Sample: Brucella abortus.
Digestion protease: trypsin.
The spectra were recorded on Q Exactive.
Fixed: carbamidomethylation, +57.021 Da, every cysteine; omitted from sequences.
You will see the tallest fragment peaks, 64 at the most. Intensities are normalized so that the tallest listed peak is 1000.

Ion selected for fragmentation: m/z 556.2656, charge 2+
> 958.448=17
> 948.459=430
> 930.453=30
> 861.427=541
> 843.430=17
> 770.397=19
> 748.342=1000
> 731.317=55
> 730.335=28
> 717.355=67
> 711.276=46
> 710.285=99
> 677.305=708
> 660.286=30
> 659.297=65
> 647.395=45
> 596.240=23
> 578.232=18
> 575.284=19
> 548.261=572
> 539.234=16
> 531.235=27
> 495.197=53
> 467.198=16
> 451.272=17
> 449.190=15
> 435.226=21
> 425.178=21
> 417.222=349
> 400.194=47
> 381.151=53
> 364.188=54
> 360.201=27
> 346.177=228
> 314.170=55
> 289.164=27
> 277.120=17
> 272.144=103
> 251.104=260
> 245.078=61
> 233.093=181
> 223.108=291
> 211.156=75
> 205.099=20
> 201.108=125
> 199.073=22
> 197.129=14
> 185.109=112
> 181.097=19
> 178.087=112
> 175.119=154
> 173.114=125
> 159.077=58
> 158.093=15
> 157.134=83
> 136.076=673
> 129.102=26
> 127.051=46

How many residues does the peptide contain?
Residue count: 10.

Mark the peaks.
y1 +R at 175.12, y2 +N at 289.16, y3 +A at 360.20, y4 +G at 417.22, y5 +M at 548.26, y6 +E at 677.31, y7 +A at 748.34, y8 +L at 861.43, y9 +S at 948.46, b2 +YS at 251.10, b3 +L at 364.19, b4 +A at 435.23, y1-NH3 at 158.09, y4-NH3 at 400.19, y5-NH3 at 531.24, y6-H2O at 659.30, y7-H2O at 730.34, y7-NH3 at 731.32, y9-H2O at 930.45, b2-H2O at 233.09, b3-H2O at 346.18, a2 at 223.11, internal LAE at 314.17, imm Y at 136.08

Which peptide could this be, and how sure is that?
YSLAEMGANR, 99%

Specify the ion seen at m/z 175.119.
mz=175.119; ion=y1; description=the last residue (R), charge 1+

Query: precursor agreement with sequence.
The calculated m/z equals 556.2637; accordingly, the error equals +3.5 ppm.